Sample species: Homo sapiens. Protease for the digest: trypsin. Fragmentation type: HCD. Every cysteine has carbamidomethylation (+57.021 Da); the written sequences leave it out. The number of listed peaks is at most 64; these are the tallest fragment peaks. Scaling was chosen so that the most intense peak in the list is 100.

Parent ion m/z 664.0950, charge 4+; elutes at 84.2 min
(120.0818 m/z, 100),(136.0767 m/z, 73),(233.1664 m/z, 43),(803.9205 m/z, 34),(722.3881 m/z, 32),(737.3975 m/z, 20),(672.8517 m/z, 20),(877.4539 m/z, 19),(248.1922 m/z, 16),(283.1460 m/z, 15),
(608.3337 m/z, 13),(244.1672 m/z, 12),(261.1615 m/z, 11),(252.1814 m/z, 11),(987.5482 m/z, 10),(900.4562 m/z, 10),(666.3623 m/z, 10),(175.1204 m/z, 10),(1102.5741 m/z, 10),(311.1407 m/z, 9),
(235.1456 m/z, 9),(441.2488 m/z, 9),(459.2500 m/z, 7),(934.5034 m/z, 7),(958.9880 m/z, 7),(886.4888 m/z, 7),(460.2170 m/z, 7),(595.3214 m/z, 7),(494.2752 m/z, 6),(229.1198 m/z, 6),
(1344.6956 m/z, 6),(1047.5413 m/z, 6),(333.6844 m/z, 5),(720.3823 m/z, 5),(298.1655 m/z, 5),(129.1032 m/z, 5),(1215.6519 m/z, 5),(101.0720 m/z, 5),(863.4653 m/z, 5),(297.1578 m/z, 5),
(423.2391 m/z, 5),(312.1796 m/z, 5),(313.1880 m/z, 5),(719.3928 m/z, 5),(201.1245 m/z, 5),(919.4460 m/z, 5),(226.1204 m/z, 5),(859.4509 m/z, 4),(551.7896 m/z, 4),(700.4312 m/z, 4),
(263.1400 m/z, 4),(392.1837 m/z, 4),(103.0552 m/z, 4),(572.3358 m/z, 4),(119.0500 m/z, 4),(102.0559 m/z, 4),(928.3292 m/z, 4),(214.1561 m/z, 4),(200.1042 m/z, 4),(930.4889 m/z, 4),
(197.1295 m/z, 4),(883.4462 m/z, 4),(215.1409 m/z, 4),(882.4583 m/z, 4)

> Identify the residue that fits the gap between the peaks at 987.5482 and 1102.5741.
The separation is 115.0259, consistent with aspartate (D) at residue mass 115.0269.

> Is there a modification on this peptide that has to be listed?
No.

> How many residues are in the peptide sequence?
The peptide is 23 residues long.

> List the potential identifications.
QIAQPGAAYFYVELDTGEKLFHR
Confidence: secure, 99%

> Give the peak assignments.
a1 at 101.0720, immonium E at 102.0559, immonium F at 120.0818, immonium Y at 136.0767, y1 at 175.1204, int. AQ at 200.1042, int. VE-CO at 201.1245, a2 at 214.1561, int. QP at 226.1204, int. VE at 229.1198, int. LF-CO at 233.1664, int. YV-CO at 235.1456, int. LF at 261.1615, int. YV at 263.1400, int. YF-CO at 283.1460, int. AQP at 297.1578, int. YF at 311.1407, y2 at 312.1796, b3 at 313.1880, int. YVE at 392.1837, b4-H2O at 423.2391, b4 at 441.2488, y3 at 459.2500, y8^2 at 494.2752, y9^2 at 551.7896, y4 at 572.3358, b6 at 595.3214, y10^2 at 608.3337, b7 at 666.3623, y11^2 at 672.8517, y5 at 700.4312, b8-H2O at 719.3928, b8-NH3 at 720.3823, y12^2 at 722.3881, b8 at 737.3975, y13^2 at 803.9205, y14^2 at 877.4539, b9-H2O at 882.4583, b9-NH3 at 883.4462, y7 at 886.4888, b9 at 900.4562, y15^2 at 958.9880, y8 at 987.5482, b10 at 1047.5413, y9 at 1102.5741, y10 at 1215.6519, y11 at 1344.6956

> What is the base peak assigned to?
Assignment for m/z 120.0818: immonium F, i.e. the immonium ion of phenylalanine.

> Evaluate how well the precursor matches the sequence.
Referenced to the computed m/z of 664.0907, the error is +6.5 ppm.

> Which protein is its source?
CWF19-like protein 1 (CWF19L1, Q69YN2), residues 458 to 480.